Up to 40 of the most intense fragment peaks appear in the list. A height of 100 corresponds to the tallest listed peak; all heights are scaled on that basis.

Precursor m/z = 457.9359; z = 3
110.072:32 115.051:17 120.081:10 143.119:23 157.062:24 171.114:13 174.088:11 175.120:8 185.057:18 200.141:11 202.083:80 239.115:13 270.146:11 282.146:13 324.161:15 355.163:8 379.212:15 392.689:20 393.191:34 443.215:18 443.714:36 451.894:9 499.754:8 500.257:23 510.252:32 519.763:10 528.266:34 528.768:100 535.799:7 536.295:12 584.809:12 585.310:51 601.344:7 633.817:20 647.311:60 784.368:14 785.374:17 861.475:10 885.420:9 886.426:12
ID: GLIQVAAGLHHQK
Match probability: 0.50
Runners-up: other, 0.50
Precursor neutral mass: 1370.786 Da
Peak assignments: 110.072 (H immonium); 143.119 (a2); 171.114 (b2); 536.295 (y10-NH3^2+); 601.344 (y11^2+); 861.475 (y8)
Probable co-eluting peptide: SNLGLTHHMFGR (3+, m/z 457.23): 175.120 (y1); 202.083 (b2); 379.212 (y3); 510.252 (y4); 647.311 (y5); 784.368 (y6); 885.420 (y7)

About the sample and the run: Conditions of this sample: material: cells; genotype: wild type; treatment: electron donor: methanol; dose: 20 mM; medium: sulfate basal medium with cobalt and vitamin B12; time: mid-exponential phase. The peptides result from digestion with trypsin. Acquisition details: instrument Orbitrap Exploris 480, fragmentation HCD.